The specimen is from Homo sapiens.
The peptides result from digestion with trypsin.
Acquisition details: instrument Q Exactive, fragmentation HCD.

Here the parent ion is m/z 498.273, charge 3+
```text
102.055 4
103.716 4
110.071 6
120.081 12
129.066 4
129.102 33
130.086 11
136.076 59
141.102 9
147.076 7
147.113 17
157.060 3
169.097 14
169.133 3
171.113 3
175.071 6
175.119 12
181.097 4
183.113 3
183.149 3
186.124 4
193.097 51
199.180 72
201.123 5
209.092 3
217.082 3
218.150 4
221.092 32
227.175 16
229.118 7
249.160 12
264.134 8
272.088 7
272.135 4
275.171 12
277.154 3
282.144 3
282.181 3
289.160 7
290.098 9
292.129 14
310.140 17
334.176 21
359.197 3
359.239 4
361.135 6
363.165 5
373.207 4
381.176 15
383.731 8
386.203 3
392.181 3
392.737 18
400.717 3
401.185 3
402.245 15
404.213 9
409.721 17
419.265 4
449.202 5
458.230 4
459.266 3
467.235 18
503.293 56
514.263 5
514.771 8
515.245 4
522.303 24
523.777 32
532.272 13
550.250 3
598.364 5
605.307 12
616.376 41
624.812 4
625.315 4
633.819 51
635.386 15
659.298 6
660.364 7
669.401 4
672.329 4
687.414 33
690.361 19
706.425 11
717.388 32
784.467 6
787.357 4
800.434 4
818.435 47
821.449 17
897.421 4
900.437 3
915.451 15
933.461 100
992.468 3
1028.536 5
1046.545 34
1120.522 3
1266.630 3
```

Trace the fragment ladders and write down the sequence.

With m/z 498.273 and charge 3+, the precursor has a neutral mass of 1491.797 Da.

y-ion series, C-terminus onward, starting at 19.018 (water plus a proton):
y1 147.113: +128.095 = K
y2 218.150: +71.037 = A
y3 275.171: +57.021 = G
y4 404.213: +129.042 = E
y5 532.272: +128.059 = Q
y6 660.364: +128.092 = K
y7 717.388: +57.024 = G
y8 818.435: +101.047 = T
y9 933.461: +115.026 = tentatively D
y10 1046.545: +113.084 = L/I
y12 1266.630: +220.085 = tentatively G + Y, order unknown
Last y ion to MH+: 226.17 = tentatively L/I + L/I

That gives <gap 226.17><gap 220.085>L<gap 115.026>TGKQEGAK; these steps do not settle the rest. Read L as L or I.

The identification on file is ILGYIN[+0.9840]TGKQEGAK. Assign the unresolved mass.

226.17: IL, 226.168 by calculation
220.085: GY, 220.085 by calculation
115.026: N[+0.9840], 115.027 by calculation
Calculated mass 1491.793 Da; observed 1491.797 Da.

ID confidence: 99%
Matched peaks: 933.461 y9; 199.180 a2; 136.076 Y immonium; 633.819 y12^2; 193.097 internal-GY-28; 818.435 y8; 1046.545 y10; 129.102 y1-18; 221.092 internal-GY; 717.388 y7; 523.777 y10^2; 334.176 internal-LGY; 690.361 y13^2; 467.235 y9^2; 409.721 y8^2; 147.113 y1; 227.175 b2; 915.451 y9-18; 532.272 y5; 605.307 y11^2; 275.171 y3; 249.160 internal-YI-28; 130.086 y1-17; 404.213 y4; 514.771 y10-18^2; 229.118 internal-IN[+0.9840]; 660.364 y6; 449.202 internal-GYIN[+0.9840]; 514.263 y5-18; 201.123 y2-17; 1028.536 y10-18; 458.230 y9-18^2; 102.055 E immonium; 186.124 internal-GK; 625.315 y12-18^2 13C; 515.245 y5-17; 624.812 y12-18^2; 218.150 y2; 129.066 internal-GA; 386.203 y4-18; 171.113 internal-LG; 392.181 internal-YIN[+0.9840]; 217.082 internal-N[+0.9840]T; 277.154 internal-YI; 359.197 y7^2; 1266.630 y12; 400.717 y8-18^2